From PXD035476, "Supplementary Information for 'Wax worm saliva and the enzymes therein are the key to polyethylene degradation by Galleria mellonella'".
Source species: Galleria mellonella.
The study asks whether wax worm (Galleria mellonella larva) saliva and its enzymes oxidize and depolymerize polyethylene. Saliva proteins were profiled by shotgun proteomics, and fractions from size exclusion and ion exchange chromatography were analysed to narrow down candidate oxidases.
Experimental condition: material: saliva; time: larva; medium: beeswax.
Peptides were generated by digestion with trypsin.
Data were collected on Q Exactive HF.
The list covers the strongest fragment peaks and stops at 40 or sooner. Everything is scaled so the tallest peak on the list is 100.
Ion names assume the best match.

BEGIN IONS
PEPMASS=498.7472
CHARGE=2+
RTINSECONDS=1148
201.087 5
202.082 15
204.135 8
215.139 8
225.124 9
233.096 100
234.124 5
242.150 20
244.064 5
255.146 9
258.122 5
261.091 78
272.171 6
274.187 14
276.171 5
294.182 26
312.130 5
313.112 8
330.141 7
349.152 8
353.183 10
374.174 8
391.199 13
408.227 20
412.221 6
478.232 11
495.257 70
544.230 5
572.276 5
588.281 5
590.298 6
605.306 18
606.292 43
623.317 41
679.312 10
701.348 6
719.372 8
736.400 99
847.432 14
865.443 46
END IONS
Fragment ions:
* 294.18 = y(2) +FK
* 408.23 = y(3) +N
* 495.26 = y(4) +S
* 623.32 = y(5) +Q
* 736.40 = y(6) +L
* 865.44 = y(7) +E
* 261.09 = b(2) +ME
* 374.17 = b(3) +L
* 276.17 = y(2)-H2O
* 391.20 = y(3)-NH3
* 478.23 = y(4)-NH3
* 605.31 = y(5)-H2O
* 606.29 = y(5)-NH3
* 719.37 = y(6)-NH3
* 847.43 = y(7)-H2O
* 233.10 = a(2)
* 202.08 = int SN
* 242.15 = int LQ
* 312.13 = int QSN-H2O
* 330.14 = int QSN
* 349.15 = int SNF
ID: MELQSNFK, probability 99%
Monoisotopic mass: 995.4746 Da; Precursor error: +5.2 ppm; Share of listed intensity explained: 83%; Bonds covered: 6 of 7; Precursor neutral mass: 995.480 Da